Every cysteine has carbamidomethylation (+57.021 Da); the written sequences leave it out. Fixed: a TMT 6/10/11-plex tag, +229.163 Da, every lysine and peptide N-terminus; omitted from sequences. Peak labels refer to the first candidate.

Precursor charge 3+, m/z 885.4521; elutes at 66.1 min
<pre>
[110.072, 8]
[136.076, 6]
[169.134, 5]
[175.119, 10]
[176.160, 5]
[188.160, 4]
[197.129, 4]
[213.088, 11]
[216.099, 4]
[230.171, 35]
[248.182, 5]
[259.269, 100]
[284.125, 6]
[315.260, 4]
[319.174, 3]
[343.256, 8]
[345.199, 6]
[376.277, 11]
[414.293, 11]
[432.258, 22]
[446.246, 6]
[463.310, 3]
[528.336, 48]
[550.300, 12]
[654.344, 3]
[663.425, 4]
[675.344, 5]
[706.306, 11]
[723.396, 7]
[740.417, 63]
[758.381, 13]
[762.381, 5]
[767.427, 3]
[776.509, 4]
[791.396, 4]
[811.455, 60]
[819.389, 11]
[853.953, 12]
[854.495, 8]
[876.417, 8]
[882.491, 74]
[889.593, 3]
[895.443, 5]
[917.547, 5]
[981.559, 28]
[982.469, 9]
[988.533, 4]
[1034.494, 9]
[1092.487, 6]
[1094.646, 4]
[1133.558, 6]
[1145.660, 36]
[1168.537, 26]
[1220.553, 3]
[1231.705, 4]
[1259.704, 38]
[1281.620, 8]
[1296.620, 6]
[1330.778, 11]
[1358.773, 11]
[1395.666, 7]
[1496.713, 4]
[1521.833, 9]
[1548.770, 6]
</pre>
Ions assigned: 175.119 [y1+] | 319.174 [y3+] | 432.258 [y4+] | 675.344 [y6+] | 343.256 [b1+] | 414.293 [b2+] | 528.336 [b3+] | 740.417 [b5+] | 811.455 [b6+] | 882.491 [b7+] | 981.559 [b8+] | 1094.646 [b9+] | 758.381 [y7-CH4SO+] | 895.443 [y8-CH4SO+] | 982.469 [y9-CH4SO+] | 1168.537 [y11-CH4SO+] | 1281.620 [y12-CH4SO+] | 1395.666 [y13-CH4SO+] | 1496.713 [y14-CH4SO+] | 723.396 [b5-NH3+] | 315.260 [a1+] | 854.495 [a7+] | 213.088 [PD internal] | 216.099 [TN internal] | 284.125 [PDA internal] | 110.072 [imm(H)] | 230.171 [tag ion]
Sequence: LANPDAAVITNIGESHM(ox)QDLGSR
Estimated confidence: secure
Modified residues: oxidation on M17
Monoisotopic mass: 2653.3333 Da
Mass error: +0.5 ppm
Bonds covered: 12 of 22
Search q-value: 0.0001
Source protein: UDP-N-acetylmuramoyl-tripeptide--D-alanyl-D-alanine ligase (murF, P96613)
Location: 179-201
Protein's organism: Bacillus subtilis
Order not shown by the fragments: P4-D5, T10-M17, Q18-D19, G21-S22

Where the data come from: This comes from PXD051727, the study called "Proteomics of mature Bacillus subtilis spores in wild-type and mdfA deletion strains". organism=Bacillus subtilis PY79. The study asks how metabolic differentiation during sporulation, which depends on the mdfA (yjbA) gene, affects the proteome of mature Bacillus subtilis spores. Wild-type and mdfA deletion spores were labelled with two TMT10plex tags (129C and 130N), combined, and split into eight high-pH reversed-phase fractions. Conditions of this sample: strain: PY79; material: mature spores; extract: high pH reversed-phase peptide fraction; fraction: 3. Proteins were cut into peptides with trypsin. Instrument of acquisition: Orbitrap Fusion.